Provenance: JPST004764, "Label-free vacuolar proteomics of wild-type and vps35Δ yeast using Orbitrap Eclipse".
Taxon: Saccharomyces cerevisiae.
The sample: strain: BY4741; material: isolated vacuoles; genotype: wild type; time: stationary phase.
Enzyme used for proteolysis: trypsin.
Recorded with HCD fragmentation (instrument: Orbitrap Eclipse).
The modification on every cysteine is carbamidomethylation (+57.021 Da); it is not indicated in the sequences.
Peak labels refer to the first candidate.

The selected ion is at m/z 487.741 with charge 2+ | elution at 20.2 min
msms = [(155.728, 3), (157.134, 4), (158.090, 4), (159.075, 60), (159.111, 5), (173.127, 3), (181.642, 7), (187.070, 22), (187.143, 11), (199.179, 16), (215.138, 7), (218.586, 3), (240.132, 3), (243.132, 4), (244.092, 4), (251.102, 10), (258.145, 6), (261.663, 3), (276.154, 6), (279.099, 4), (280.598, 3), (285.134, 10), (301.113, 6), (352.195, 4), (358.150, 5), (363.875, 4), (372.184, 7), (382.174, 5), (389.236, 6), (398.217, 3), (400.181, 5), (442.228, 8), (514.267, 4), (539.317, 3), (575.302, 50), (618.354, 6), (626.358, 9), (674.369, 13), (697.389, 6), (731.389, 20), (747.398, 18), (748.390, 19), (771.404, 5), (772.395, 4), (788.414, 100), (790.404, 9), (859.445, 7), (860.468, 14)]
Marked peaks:
ion	m/z
a2	159.075
b2	187.070
int(EL-CO)	215.138
int(EL)	243.132
b3	244.092
y2-H2O	258.145
y2	276.154
b4	301.113
a5	372.184
b5-H2O	382.174
y3	389.236
b5	400.181
y5	575.302
y6	674.369
y7	731.389
y8	788.414
y9	859.445
Proposed peptides: {"N[+0.9840]AGGVGELEK": "very strong"}
PTMs: deamidation on N1
Molecular formula: C40H67N11O17
Calculated monoisotopic mass: 973.4716 Da
Taxon: Saccharomyces cerevisiae
Neutral mass: 973.467 Da